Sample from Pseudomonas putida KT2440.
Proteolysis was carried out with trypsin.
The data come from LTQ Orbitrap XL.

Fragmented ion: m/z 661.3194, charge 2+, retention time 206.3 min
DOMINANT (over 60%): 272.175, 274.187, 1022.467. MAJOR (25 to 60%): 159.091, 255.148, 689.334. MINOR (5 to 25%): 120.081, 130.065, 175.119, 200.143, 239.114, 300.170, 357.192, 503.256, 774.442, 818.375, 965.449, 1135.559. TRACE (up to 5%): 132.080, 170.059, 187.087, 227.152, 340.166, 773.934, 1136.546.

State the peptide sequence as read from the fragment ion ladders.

The precursor m/z of 661.3194 at charge 2+ translates to a neutral mass of 1320.624 Da.

The y-ion series, read from the C-terminus, with a start of 19.018 (water plus a proton):
y1 175.119: +156.101 = R
y2 274.187: +99.068 = V
y(n) 503.256: +229.069 = a gap (could be D + N, in either order)
y(n) 689.334: +186.078 = W
y(n) 818.375: +129.041 = E
y(n) 965.449: +147.074 = F
y(n) 1022.467: +57.018 = G
y(n) 1135.559: +113.092 = L/I
Going from the last y ion to the whole peptide (MH+): 186.07 = W

b series from the N-terminal end, starting value H+ (1.007):
b2 300.170: +299.163 = a gap (could be L/I + W, in either order)
b3 357.192: +57.022 = G

Sequence with mass gaps: WLGFEW(229.069 Da)VR. I and L are not distinguished.

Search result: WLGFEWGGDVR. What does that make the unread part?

229.069: GGD, 229.070 by calculation
Total: 1320.625 Da calculated, 1320.624 Da from the precursor.

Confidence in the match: high, 99%
Fragment annotation:
Imm-F: 120.081
Imm-W: 159.091
y1: 175.119
a2: 272.175
y2: 274.187
b2: 300.170
b3: 357.192
y5: 503.256
y6: 689.334
y7: 818.375
y8: 965.449
y9: 1022.467
y10: 1135.559